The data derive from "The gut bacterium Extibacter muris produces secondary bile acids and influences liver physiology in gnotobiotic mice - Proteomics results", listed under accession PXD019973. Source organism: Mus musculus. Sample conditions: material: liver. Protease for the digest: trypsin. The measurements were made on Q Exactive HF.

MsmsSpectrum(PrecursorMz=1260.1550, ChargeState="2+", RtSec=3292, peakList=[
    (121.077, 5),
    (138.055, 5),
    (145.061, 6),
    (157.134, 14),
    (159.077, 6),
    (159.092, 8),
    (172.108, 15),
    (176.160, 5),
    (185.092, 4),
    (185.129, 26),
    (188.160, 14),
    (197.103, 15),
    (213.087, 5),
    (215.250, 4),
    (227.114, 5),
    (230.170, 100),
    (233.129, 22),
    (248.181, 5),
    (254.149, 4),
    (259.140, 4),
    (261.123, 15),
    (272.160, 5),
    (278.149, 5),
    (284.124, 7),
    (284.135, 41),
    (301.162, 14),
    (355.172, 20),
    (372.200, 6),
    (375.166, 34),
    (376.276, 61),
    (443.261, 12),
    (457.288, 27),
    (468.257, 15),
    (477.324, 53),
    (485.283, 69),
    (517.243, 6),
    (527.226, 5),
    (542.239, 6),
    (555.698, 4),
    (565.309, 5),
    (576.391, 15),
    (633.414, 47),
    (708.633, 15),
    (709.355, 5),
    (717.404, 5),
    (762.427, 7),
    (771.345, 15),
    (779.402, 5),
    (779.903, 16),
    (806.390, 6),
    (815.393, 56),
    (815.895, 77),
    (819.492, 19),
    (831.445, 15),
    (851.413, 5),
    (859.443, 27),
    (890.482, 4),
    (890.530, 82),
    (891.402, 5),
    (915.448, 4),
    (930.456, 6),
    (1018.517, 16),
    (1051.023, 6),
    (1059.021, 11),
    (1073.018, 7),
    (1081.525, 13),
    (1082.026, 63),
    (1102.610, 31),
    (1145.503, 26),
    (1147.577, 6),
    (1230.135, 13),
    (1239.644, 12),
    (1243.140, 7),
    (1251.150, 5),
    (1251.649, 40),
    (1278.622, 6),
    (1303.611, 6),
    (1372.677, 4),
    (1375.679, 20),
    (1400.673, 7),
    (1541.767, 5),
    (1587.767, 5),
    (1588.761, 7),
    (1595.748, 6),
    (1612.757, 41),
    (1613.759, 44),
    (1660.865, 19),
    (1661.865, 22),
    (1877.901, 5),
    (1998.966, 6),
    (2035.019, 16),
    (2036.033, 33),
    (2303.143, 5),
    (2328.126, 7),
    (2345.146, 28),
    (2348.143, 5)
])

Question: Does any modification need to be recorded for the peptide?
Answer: Yes, a TMT 6/10/11-plex tag on K21.

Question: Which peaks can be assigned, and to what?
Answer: 376.276 y(1) +K[+229.1629]; 477.324 y(2) +T; 576.391 y(3) +V; 633.414 y(4) +G; 819.492 y(5) +W; 890.530 y(6) +A; 1102.610 y(8) +PD; 1660.865 y(13); 2035.019 y(16) +PYN; 185.129 b(2) +IA; 272.160 b(3) +S; 485.283 b(5) +GR; 859.443 b(8) +PYN; 709.355 b(13) 2+; 815.393 b(15) 2+ +PD; 254.149 b(3)-H2O; 468.257 b(5)-NH3; 565.309 b(6)-NH3; 1400.673 b(13)-NH3; 1612.757 b(15)-NH3; 806.390 b(15)-H2O 2+; 157.134 a(2); 457.288 a(5); 831.445 a(8); 1251.150 parent-H2O 2+; 1251.649 parent-NH3 2+; 145.061 SG internal; 159.077 AS internal; 185.092 PS internal; 213.087 PD internal; 233.129 PY-CO internal; 261.123 PY internal; 284.124 PDA internal; 301.162 SGR internal; 372.200 ASGR internal; 375.166 PYN internal; 527.226 PDAWG internal; 159.092 imm. W; 230.170 whole tag; 815.895 b(15) 2+ iso1; 1613.759 b(15)-NH3 iso1; 1661.865 y(13) iso1; 2036.033 y(16) iso1

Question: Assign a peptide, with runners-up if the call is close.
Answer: IASGRPYNPSMSRPDAWGVTK[+229.1629] - high, 99%

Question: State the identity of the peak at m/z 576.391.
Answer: The peak at m/z 576.391 is the ion y(3), which here means the last 3 residues (VTK), charge 1+.

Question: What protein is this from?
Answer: Betaine--homocysteine S-methyltransferase 1 (Bhmt, O35490), residues 357 to 377.